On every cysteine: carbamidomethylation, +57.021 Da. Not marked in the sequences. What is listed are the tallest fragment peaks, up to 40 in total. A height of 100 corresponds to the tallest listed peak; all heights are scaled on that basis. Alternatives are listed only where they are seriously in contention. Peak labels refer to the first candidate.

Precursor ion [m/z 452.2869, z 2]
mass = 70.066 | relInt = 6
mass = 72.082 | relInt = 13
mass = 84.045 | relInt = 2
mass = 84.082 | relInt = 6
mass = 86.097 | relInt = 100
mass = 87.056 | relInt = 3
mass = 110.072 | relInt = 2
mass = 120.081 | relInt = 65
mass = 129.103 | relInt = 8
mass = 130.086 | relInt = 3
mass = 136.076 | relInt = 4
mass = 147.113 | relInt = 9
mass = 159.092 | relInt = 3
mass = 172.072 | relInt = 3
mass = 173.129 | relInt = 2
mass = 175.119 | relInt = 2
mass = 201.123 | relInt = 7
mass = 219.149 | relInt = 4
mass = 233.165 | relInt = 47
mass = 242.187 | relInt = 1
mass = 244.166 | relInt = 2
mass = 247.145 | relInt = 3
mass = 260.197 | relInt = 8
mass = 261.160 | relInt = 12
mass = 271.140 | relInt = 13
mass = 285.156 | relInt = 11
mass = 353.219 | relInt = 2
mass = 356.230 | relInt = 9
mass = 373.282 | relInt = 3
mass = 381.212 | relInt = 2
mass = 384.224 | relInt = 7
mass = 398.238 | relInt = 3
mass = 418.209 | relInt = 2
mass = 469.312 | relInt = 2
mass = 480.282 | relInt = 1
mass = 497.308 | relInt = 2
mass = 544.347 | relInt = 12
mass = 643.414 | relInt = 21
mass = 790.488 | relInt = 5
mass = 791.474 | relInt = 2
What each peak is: 147.113: y1 +K, 260.197: y2 +L, 373.282: y3 +I, 244.166: y4++ +N, 643.414: y6 +GV, 790.488: y7 +F, 261.160: b2 +LF, 129.103: y1-H2O, 130.086: y1-NH3, 242.187: y2-H2O, 469.312: y4-H2O, 233.165: a2, 271.140: internal GVN, 384.224: internal GVNI, 418.209: internal FGVN, 72.082: V immonium, 84.082: K-NH3 immonium, 86.097: L/I immonium, 87.056: N immonium, 120.081: F immonium
ID: LFGVNILK (confidence 0.50) / LFGVNLLK (confidence 0.50)

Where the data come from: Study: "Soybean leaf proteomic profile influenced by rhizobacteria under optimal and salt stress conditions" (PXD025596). Sample from Glycine max. Recorded for this sample: material: leaf; setting: growth chamber, vermiculite; time: 28 days after planting. Digest: trypsin. The measurements were made on Q Exactive HF.